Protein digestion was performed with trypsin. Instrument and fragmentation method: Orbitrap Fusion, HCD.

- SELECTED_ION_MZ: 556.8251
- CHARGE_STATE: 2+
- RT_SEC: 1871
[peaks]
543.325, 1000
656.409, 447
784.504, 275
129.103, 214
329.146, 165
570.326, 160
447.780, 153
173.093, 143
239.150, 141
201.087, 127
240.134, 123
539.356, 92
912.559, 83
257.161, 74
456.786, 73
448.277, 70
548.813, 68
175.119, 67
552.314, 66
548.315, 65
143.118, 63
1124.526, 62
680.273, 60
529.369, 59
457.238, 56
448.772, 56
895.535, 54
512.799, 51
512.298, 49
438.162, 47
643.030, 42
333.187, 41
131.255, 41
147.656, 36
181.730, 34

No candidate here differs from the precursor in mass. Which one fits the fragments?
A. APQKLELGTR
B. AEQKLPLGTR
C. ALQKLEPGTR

Choice B (AEQKLPLGTR). b and y ions with a match: 2 for A, 11 for B and 2 for C.

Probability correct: 99%
Assignments:
a2+ 173.09
y1+ 175.12
b2+ 201.09
internal QK 257.16
b3+ 329.15
y3+ 333.19
y8-H2O++ 447.78
y8-NH3++ 448.28
y8++ 456.79
b4+ 457.24
y9-H2O++ 512.30
y9-H2O++ iso1 512.80
y5+ 543.33
parent-NH3++ 548.32
parent-NH3++ iso1 548.81
b5-H2O+ 552.31
b5+ 570.33
y6+ 656.41
y7+ 784.50
y8-NH3+ 895.54
y8+ 912.56